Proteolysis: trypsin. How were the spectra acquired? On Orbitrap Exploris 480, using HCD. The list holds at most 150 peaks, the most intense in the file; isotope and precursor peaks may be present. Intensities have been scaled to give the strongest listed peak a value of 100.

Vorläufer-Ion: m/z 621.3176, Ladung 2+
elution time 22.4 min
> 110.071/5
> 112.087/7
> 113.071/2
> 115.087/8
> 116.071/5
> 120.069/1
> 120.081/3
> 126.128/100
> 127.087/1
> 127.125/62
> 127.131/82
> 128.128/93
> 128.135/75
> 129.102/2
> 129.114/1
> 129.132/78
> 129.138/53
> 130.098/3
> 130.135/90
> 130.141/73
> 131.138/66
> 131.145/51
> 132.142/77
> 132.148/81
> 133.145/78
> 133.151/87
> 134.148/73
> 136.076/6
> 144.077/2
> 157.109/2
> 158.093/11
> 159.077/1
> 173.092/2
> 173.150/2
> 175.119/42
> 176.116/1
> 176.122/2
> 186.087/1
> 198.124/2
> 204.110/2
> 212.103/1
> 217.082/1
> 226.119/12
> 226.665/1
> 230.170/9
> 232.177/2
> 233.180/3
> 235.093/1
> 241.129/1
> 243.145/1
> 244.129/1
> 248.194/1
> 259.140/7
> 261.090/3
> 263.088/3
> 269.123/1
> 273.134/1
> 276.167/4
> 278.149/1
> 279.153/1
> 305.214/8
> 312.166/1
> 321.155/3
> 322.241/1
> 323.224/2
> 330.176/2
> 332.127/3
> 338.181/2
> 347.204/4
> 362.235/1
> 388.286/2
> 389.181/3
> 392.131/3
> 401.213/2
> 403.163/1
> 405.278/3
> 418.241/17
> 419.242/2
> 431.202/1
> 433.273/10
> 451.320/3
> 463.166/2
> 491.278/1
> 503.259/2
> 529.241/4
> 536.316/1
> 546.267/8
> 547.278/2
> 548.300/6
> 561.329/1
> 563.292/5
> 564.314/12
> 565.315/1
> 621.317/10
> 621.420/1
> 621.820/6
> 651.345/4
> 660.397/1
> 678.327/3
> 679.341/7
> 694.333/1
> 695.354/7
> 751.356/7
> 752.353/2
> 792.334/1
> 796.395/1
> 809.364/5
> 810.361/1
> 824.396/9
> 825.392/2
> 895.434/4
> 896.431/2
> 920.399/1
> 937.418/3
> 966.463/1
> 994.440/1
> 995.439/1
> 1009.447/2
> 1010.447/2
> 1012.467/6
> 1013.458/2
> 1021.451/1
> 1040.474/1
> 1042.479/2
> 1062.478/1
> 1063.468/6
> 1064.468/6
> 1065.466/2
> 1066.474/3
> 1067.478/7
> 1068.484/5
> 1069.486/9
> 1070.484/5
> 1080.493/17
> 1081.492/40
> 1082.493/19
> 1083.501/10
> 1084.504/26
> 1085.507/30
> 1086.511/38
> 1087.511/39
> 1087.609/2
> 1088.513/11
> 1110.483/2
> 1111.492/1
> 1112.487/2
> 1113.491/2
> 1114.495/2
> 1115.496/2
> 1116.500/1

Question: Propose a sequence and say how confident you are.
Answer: (tmtpro)-QMMEAATR [99%]

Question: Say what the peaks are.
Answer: 126.128 [tag reporter]; 128.128 [tag reporter]; 130.135 [tag reporter]; 133.151 [tag reporter]; 127.131 [tag reporter]; 132.148 [tag reporter]; 133.145 [tag reporter]; 129.132 [tag reporter]; 132.142 [tag reporter]; 128.135 [tag reporter]; 130.141 [tag reporter]; 134.148 [tag reporter]; 131.138 [tag reporter]; 127.125 [tag reporter]; 129.138 [tag reporter]; 131.145 [tag reporter]; 175.119 [y1]; 418.241 [y4]; 226.119 [internal-AAT-18]; 564.314 [b2]; 158.093 [y1-17]; 433.273 [b1]; 621.317 [prec(2+)]; 824.396 [b4]; 305.214 [cleaved tag]; 695.354 [b3]; 112.087 [imm. R-17]; 259.140 [y2-17]; 621.820 [prec(2+) 13C]; 809.364 [y7]; 895.434 [b5]; 276.167 [y2]; 347.204 [y3]; 405.278 [a1]; 392.131 [internal-MME]; 332.127 [internal-MEA]; 678.327 [y6]; 330.176 [y3-17]; 176.122 [y1 13C]; 463.166 [internal-MMEA]; 157.109 [y1-18]; 547.278 [y5]; 401.213 [y4-17]; 896.431 [b5 13C]; 825.392 [b4 13C]; 419.242 [y4 13C]; 565.315 [b2 13C]; 966.463 [b6]; 244.129 [internal-AAT]; 810.361 [y7 13C]; 403.163 [internal-MEAA]; 792.334 [y7-17]; 536.316 [a2]; 129.114 [imm. R]

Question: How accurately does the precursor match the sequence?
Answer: From the calculated m/z, 621.3187, an error of -1.8 ppm follows.

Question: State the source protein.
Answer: U4/U6 small nuclear ribonucleoprotein Prp3 (PRPF3, O43395), residues 144 to 151.